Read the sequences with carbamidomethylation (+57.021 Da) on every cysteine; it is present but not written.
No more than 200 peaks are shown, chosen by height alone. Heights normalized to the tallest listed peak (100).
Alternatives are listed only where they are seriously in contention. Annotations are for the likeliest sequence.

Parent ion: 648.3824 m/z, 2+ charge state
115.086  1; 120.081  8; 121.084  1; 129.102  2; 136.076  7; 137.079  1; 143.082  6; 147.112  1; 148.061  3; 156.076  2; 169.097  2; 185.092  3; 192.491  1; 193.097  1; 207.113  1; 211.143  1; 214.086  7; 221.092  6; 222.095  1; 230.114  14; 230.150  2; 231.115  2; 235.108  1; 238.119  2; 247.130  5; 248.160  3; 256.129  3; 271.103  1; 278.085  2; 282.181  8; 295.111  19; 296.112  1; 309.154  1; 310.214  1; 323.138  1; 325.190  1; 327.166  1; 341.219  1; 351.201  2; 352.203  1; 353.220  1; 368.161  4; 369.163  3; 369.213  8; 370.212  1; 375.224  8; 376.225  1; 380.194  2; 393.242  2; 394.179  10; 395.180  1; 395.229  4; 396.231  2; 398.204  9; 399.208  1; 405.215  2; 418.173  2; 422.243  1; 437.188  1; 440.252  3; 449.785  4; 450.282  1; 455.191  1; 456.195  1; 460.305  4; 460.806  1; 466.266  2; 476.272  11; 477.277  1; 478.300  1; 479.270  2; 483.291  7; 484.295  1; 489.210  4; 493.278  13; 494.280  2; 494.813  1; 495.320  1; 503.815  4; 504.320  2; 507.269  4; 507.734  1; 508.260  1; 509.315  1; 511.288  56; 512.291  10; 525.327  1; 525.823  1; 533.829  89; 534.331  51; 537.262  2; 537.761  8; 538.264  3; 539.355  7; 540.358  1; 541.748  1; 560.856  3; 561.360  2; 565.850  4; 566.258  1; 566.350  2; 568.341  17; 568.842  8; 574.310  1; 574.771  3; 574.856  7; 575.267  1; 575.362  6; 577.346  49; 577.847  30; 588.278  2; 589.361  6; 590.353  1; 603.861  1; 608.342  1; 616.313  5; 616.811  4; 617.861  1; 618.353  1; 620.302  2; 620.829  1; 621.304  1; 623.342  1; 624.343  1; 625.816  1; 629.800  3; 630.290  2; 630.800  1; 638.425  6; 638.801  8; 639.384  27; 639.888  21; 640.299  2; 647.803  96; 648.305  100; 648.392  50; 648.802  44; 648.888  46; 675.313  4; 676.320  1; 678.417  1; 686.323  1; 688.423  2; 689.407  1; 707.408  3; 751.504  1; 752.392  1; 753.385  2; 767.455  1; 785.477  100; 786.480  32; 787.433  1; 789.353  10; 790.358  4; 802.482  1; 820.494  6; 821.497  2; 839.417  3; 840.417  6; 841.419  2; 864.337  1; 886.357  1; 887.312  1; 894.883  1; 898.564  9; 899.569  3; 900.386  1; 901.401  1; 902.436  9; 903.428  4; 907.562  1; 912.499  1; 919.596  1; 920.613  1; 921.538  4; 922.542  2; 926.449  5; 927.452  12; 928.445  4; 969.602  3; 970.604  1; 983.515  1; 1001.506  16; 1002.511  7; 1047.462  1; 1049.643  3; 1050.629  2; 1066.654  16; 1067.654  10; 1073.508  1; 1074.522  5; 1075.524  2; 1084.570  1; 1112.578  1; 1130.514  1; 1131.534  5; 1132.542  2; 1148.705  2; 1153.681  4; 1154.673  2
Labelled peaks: a2 115.086 | b2 143.082 | y1 148.061 | internal-PA 169.097 | internal-SP 185.092 | internal-LP 211.143 | b3 230.114 | internal-TK 230.150 | b3 13C 231.115 | internal-ASP-H2O 238.119 | y2 247.130 | internal-ASP 256.129 | internal-PAL 282.181 | b4-H2O 309.154 | internal-LPV 310.214 | b4 327.166 | internal-SPAL 369.213 | y3 375.224 | y3 13C 376.225 | b5-H2O 380.194 | y7++ 393.242 | b5 398.204 | b5 13C 399.208 | y8++ 449.785 | y8++ 13C 450.282 | y4 476.272 | y4 13C 477.277 | internal-PALPV 478.300 | a6 483.291 | a6 13C 484.295 | b6-H2O 493.278 | b6-H2O 13C 494.280 | b6 511.288 | b6 13C 512.291 | b11++ 525.327 | y10++ 533.829 | y10++ 13C 534.331 | internal-PVITK 539.355 | internal-PVITK 13C 540.358 | b12-H2O++ 565.850 | b12-H2O++ 13C 566.350 | y11-H2O++ 568.341 | y11-H2O++ 13C 568.842 | b12++ 574.856 | b12++ 13C 575.362 | y11++ 577.346 | y11++ 13C 577.847 | y5 589.361 | y12-H2O++ 603.861 | b7 608.342 | internal-PVITKV 638.425 | precursor-H2O++ 639.384 | precursor-H2O++ 13C 639.888 | y6 688.423 | b8 707.408 | y7 785.477 | y7 13C 786.480 | b9-H2O 802.482 | b9 820.494 | b9 13C 821.497 | y8 898.564 | y8 13C 899.569 | b10 921.538 | b10 13C 922.542 | y9 969.602 | y9 13C 970.604 | b11 1049.643 | y10 1066.654 | y10 13C 1067.654 | b12 1148.705 | y11 1153.681
Match: AASPALPVITKVE (99%)
Modifications: none
Mass error: +0.5 ppm
Measured neutral mass: 1294.750 Da
Residues the ladder does not order: none

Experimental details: Fragmented by HCD. The sample consists of synthetic peptides.